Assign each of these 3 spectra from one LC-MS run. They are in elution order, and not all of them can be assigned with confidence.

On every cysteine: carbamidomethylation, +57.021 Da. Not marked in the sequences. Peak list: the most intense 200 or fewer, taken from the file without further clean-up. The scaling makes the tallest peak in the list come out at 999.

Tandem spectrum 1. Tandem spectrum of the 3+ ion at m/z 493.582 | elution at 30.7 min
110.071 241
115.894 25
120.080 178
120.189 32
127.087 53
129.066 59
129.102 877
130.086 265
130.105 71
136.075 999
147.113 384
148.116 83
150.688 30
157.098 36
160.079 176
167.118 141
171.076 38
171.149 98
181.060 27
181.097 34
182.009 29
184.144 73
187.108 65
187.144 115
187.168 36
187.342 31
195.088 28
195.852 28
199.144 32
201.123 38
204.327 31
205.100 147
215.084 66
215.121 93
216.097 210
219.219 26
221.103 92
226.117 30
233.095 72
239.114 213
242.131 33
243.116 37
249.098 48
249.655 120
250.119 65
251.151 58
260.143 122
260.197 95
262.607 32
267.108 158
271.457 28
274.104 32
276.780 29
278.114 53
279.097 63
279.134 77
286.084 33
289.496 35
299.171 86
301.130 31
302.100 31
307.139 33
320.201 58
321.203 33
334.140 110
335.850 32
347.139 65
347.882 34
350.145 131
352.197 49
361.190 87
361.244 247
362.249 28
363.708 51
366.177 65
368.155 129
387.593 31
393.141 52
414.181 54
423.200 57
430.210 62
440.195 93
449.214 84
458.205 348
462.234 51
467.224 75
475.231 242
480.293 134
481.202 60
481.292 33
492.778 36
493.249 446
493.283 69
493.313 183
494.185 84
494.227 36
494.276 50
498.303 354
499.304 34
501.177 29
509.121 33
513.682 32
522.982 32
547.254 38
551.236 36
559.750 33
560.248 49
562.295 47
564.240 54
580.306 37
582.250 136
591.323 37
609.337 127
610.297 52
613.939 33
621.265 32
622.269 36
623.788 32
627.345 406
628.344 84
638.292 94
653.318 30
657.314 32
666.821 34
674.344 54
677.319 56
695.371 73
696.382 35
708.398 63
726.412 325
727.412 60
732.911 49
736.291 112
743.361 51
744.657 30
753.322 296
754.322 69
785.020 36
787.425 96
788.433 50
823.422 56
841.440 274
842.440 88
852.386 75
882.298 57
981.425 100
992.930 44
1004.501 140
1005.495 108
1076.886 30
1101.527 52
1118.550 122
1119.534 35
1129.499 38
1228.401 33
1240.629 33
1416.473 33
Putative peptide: KMTNYDVEHTIK
P(correct): 0.99
Mods: none
Formula: C64H103N17O21S
Calculated monoisotopic mass: 1477.7235 Da
Explained intensity: 64%
Order not shown by the fragments: K1-M2
Fragment matches: 147.113 y1 | 260.197 y2 | 361.244 y3 | 498.303 y4 | 249.655 y4^2+ | 627.345 y5 | 726.412 y6 | 363.708 y6^2+ | 841.440 y7 | 1004.501 y8 | 1118.550 y9 | 610.297 y10^2+ | 260.143 b2 | 361.190 b3 | 181.097 b3^2+ | 475.231 b4 | 638.292 b5 | 753.322 b6 | 852.386 b7 | 981.425 b8 | 559.750 b9^2+ | 666.821 b11^2+ | 129.102 y1-H2O | 130.086 y1-NH3 | 480.293 y4-H2O | 609.337 y5-H2O | 708.398 y6-H2O | 823.422 y7-H2O | 1101.527 y9-NH3 | 242.131 b2-H2O | 243.116 b2-NH3 | 458.205 b4-NH3 | 621.265 b5-NH3 | 736.291 b6-NH3 | 368.155 b6-H2O^2+ | 551.236 b9-NH3^2+ | 205.100 MT-CO internal | 215.084 MT-H2O internal | 216.097 TN internal | 221.103 HT-H2O internal | 233.095 MT internal | 239.114 HT internal | 249.098 EH-H2O internal | 250.119 NY-CO internal | 267.108 EH internal | 278.114 NY internal | 279.097 YD internal | 347.139 MTN internal | 352.197 HTI internal | 366.177 VEH internal | 393.141 NYD internal | 467.224 VEHT internal | 481.202 DVEH internal | 494.185 TNYD internal | 110.071 imm. H | 136.075 imm. Y | 130.105 y1-H2O iso1 | 148.116 y1 iso1 | 362.249 y3 iso1 | 481.292 y4-H2O iso1 | 499.304 y4 iso1 | 628.344 y5 iso1 | 727.412 y6 iso1 | 754.322 b6 iso1 | 842.440 y7 iso1

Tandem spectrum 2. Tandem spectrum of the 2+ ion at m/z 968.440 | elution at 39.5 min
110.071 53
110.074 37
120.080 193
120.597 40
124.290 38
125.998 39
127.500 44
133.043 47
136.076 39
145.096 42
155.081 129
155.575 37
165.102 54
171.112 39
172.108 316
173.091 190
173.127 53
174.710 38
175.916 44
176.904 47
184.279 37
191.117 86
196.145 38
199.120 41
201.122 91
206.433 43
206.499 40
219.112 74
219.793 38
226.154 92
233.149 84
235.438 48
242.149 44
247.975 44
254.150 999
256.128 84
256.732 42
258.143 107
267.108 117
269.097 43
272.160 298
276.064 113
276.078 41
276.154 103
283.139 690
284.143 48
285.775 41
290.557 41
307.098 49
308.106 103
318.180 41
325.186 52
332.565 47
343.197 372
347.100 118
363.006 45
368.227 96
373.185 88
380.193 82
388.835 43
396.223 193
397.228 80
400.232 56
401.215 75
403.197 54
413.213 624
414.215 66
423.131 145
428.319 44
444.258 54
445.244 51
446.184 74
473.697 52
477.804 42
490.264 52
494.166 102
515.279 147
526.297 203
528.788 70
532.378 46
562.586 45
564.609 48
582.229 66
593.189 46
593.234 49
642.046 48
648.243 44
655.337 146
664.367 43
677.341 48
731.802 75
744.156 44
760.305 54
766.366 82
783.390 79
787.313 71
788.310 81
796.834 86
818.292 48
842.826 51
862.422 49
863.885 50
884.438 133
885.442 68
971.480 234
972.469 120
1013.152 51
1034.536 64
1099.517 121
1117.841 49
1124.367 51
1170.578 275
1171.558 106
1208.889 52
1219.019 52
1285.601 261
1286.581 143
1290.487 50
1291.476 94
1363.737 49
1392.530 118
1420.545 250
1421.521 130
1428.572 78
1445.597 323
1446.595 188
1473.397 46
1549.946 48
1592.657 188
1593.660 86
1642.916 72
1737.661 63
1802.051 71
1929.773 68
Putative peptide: ATVAFCDAQ[+0.9840]STQEIHEK
P(correct): 0.75
Not ruled out: ATVAFCDAQSTQEIHEK selected as M+1 0.25
Fragment matches (top candidate): 276.154 y2 | 413.213 y3 | 526.297 y4 | 655.337 y5 | 783.390 y6 | 884.438 y7 | 971.480 y8 | 1171.558 y10 | 1286.581 y11 | 173.091 b2 | 272.160 b3 | 343.197 b4 | 490.264 b5 | 258.143 y2-H2O | 766.366 y6-NH3 | 155.081 b2-H2O | 254.150 b3-H2O | 325.186 b4-H2O | 145.096 a2 | 318.180 VAF internal | 347.100 CDA internal | 380.193 EIH internal | 423.131 FCD internal | 446.184 Q[+0.9840]STQ internal | 494.166 AFCD internal | 110.071 imm. H | 120.080 imm. F | 133.043 imm. C(cam) | 414.215 y3 iso1 | 885.442 y7 iso1

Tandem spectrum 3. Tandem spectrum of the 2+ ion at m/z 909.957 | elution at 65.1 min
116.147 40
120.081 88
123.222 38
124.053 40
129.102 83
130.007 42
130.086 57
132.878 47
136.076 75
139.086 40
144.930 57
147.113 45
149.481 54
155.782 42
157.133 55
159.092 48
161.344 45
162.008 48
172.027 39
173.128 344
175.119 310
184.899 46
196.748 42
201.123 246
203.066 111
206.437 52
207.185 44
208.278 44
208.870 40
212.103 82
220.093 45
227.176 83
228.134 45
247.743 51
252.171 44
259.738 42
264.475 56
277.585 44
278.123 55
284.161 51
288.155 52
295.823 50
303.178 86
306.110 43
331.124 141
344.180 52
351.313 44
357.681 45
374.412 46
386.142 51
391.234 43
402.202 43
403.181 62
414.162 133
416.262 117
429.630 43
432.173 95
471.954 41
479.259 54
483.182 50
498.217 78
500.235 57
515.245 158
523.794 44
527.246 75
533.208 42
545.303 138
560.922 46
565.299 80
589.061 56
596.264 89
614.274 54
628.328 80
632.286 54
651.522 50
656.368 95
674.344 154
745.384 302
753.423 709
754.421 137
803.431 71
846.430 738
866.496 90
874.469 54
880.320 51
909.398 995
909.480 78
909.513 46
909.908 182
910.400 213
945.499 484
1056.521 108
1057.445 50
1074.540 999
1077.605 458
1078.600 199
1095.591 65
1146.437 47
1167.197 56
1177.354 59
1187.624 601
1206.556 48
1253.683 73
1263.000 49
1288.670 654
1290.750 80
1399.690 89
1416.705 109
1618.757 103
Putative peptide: SLSDQTLEVTAEEIQR
P(correct): 0.99
Mods: none
Formula: C75H127N21O31
Calculated monoisotopic mass: 1817.9007 Da
Explained intensity: 43%
Order not shown by the fragments: S1-L2, L7-E8
Fragment matches: 175.119 y1 | 303.178 y2 | 416.262 y3 | 545.303 y4 | 674.344 y5 | 846.430 y7 | 945.499 y8 | 1187.624 y10 | 1288.670 y11 | 201.123 b2 | 288.155 b3 | 403.181 b4 | 632.286 b6 | 1074.540 b10 | 1399.690 y12-NH3 | 614.274 b6-H2O | 1056.521 b10-H2O | 173.128 a2 | 203.066 SD internal | 331.124 SDQ internal | 344.180 TLE internal | 432.173 SDQT internal | 500.235 EEIQ internal

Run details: In terms of species, the sample is from Homo sapiens. Conditions of this sample: clinical group: histologically normal; time: adult; material: B cells; extract: basic reversed-phase peptide fractionation; method: basic reversed-phase fractionation, LTQ Orbitrap Elite; fraction: 22. Ion dissociation was performed by HCD.